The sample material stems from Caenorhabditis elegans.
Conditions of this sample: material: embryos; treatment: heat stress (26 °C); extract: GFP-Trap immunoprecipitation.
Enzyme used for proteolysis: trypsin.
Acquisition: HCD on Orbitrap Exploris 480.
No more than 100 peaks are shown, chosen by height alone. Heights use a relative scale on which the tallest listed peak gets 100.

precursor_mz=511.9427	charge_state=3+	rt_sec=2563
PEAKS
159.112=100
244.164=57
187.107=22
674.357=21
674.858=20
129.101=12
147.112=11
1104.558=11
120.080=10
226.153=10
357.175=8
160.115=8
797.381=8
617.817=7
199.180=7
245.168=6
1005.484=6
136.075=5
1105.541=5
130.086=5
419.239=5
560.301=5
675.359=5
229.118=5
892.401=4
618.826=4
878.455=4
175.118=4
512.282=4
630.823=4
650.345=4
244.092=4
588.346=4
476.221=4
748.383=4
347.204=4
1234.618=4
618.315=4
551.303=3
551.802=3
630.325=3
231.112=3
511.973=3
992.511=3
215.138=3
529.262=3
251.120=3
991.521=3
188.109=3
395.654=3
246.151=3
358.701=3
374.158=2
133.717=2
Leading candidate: SVLDQLDKEYVPK
ID confidence: confident
Other candidates: nothing close
Mods: none | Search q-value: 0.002 | Protein: Peptidyl-prolyl cis-trans isomerase 4 (cyn-4, P52012) | Protein's organism: Caenorhabditis elegans | Measured neutral mass: 1532.806 Da | Stretches of unproven order: S1-V2, Q5-L6, D7-V11
Fragment ions: y1-H2O+ at 129.101 | y1-NH3+ at 130.086 | imm. Y at 136.075 | y1+ at 147.112 | a2+ at 159.112 | a2+ M+1 at 160.115 | b2+ at 187.107 | b2+ M+1 at 188.109 | y2-H2O+ at 226.153 | internal LD at 229.118 | internal DQ at 244.092 | y2+ at 244.164 | y2+ M+1 at 245.168 | internal LDQ at 357.175 | y9++ at 560.301 | y10++ at 617.817 | y10++ M+1 at 618.315 | y11++ at 674.357 | y11++ M+1 at 674.858 | y11++ M+2 at 675.359 | y7+ at 878.455 | y10+ at 1234.618